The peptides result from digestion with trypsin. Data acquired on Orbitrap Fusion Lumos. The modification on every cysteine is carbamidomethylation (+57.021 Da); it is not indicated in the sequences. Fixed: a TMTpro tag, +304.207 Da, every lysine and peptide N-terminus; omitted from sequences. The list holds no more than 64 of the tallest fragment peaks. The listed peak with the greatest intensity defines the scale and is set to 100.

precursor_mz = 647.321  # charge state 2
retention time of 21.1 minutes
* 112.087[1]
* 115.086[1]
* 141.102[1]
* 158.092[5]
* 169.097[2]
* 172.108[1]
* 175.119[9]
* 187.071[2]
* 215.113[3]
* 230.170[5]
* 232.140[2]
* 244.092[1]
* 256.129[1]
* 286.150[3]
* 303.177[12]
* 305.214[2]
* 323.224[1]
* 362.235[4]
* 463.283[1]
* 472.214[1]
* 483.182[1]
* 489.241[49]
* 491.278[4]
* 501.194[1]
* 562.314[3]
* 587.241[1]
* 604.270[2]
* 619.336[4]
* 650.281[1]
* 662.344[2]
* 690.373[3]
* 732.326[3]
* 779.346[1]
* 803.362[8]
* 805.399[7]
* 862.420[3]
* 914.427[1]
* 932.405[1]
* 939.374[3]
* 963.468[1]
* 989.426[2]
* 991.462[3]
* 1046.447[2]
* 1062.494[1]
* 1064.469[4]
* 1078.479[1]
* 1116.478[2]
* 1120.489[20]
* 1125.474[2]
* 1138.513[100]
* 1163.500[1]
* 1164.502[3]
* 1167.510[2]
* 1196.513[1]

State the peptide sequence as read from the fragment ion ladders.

A precursor at m/z 647.321 with charge 2+ means a neutral mass of 1292.627 Da.

y-ion series, C-terminus onward, starting at 19.018 (water plus a proton):
y1 175.119: +156.101 = R
y2 232.140: +57.021 = G
y3 303.177: +71.037 = A
y 489.241: +186.064 = a mass that would fit W, or A + D, or E + G
y 604.270: +115.029 = D
y 732.326: +128.056 = a mass that would fit Q, or A + G
y 803.362: +71.036 = A
y 932.405: +129.043 = E
Mass difference, last y ion to MH+: 361.23 = G with the terminal +304.21

b series from the N-terminal end, starting value H+ (1.007):
b1 362.235: +361.228 = G with the terminal +304.21
b2 491.278: +129.043 = E
b3 562.314: +71.036 = A
b4 619.336: +57.022 = G
b5 690.373: +71.037 = A
b6 805.399: +115.026 = D
b7 862.420: +57.021 = G
b8 991.462: +129.042 = E
b9 1062.494: +71.032 = A
The whole peptide (MH+ - H2O) lies 213.13 above the last b ion, matching a mass that would fit G + R, or N + V

The peptide comes out as GEAGADGEAGR, calculated mass 1292.628 Da.

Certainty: 0.99
Ion assignments:
112.087  immonium R-17
158.092  y1-17
175.119  y1
187.071  internal-AD
215.113  y2-17
232.140  y2
244.092  internal-GAD
286.150  y3-17
303.177  y3
305.214  cleaved tag
362.235  b1
463.283  a2
472.214  y5-17
489.241  y5
491.278  b2
562.314  b3
587.241  y6-17
604.270  y6
619.336  b4
690.373  b5
732.326  y8
803.362  y9
805.399  b6
862.420  b7
932.405  y10
963.468  a8
991.462  b8
1062.494  b9